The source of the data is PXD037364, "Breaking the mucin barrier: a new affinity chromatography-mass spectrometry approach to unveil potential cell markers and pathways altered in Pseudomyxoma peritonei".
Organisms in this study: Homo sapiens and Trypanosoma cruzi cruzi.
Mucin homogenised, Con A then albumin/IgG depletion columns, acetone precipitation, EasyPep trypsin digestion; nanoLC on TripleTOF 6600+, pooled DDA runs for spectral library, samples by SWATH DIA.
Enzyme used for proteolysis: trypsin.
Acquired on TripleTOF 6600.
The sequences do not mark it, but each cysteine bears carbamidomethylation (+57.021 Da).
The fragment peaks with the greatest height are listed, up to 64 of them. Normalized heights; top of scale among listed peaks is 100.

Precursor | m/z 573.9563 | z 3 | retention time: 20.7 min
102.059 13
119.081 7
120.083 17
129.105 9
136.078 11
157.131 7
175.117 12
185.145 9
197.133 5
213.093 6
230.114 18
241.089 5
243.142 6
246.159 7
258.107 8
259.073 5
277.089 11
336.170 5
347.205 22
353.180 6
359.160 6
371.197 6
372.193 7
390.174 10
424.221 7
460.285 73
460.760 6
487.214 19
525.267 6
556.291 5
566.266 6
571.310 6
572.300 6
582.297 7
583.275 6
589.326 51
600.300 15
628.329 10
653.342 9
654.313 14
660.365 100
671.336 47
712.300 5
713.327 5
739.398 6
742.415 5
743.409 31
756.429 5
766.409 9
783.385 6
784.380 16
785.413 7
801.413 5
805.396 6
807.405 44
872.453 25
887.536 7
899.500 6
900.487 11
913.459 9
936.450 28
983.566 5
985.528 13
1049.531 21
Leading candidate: TQEQLALEM[Oxidation]AELTAR
Chance of being right: 99%
Modified residues: oxidation on M9
Molecular formula: C71H122N20O27S
Theoretical neutral mass: 1718.8509 Da
Mass error: -2.2 ppm
Matched intensity: 68%
Cleavages seen: 13 of 14
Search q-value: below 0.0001
Residues whose order the peaks leave open: T1-Q2
Marked peaks:
mz,ion
175.117,y1
230.114,b2
246.159,y2
258.107,internal QE
347.205,y3
359.160,b3
460.285,y4
487.214,b4
525.267,y9(2+)
571.310,y5-18
572.300,y5-17
582.297,b5-18
583.275,b5-17
589.326,y5
600.300,b5
654.313,b6-17
660.365,y6
671.336,b6
743.409,y7-64
766.409,b7-18
807.405,y7
872.453,y8-64
913.459,b8
936.450,y8
985.528,y9-64
1049.531,y9